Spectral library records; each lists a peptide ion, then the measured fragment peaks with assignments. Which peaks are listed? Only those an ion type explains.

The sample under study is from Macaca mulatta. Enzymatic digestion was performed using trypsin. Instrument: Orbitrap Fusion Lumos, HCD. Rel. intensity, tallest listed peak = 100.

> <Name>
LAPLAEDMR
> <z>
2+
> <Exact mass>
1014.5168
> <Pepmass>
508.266
  peak 141.102 4 <internal AP-CO>
  peak 157.134 21 <a2>
  peak 169.098 5 <internal AP>
  peak 175.119 6 <y1>
  peak 183.150 53 <internal PL-CO>
  peak 185.129 11 <b2>
  peak 211.145 28 <internal PL>
  peak 282.182 9 <b3>
  peak 306.160 57 <y2>
  peak 367.680 2 <y6^2+>
  peak 411.225 3 <internal PLAE>
  peak 416.206 68 <y7^2+>
  peak 421.189 6 <y3>
  peak 451.724 2 <y8^2+>
  peak 526.252 17 <internal PLAED>
  peak 550.231 14 <y4>
  peak 621.268 100 <y5>
  peak 734.352 56 <y6>
  peak 831.404 49 <y7>
  peak 902.438 4 <y8>
Assignment confidence: 0.99